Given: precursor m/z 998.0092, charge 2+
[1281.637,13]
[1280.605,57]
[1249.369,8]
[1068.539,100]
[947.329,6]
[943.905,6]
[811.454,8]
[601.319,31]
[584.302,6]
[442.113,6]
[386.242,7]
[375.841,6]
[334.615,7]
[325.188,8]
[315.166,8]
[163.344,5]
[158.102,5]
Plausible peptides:
- ISNVTSLPDPC(cam)PLPDEIK (90%)
Modified residues: carbamidomethylation on C11
Molecular formula: C87H143N21O30S
Backbone bonds with an ion: 4 of 17
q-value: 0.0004
Protein's organism: Caenorhabditis elegans
Measured neutral mass: 1994.004 Da
Stretches of unproven order: I1-N3, V4-D9, P10-C11, P12-L13, P14-K18
Annotated peaks: y5 at 601.319; y7 at 811.454; y9 at 1068.539; b3 at 315.166; b6-H2O at 584.302

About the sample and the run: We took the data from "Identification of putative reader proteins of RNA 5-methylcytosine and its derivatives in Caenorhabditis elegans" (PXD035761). Origin (species): Caenorhabditis elegans. Sample conditions: material: whole worm lysate, RNA bait pulldown; time: gravid adult; medium: NGM plates with E. coli HB101. Proteolytic enzyme: trypsin. Spectrometer: Q Exactive. Peaks come from MaxQuant's processed lists, in which most multiply charged fragments are given as 1+.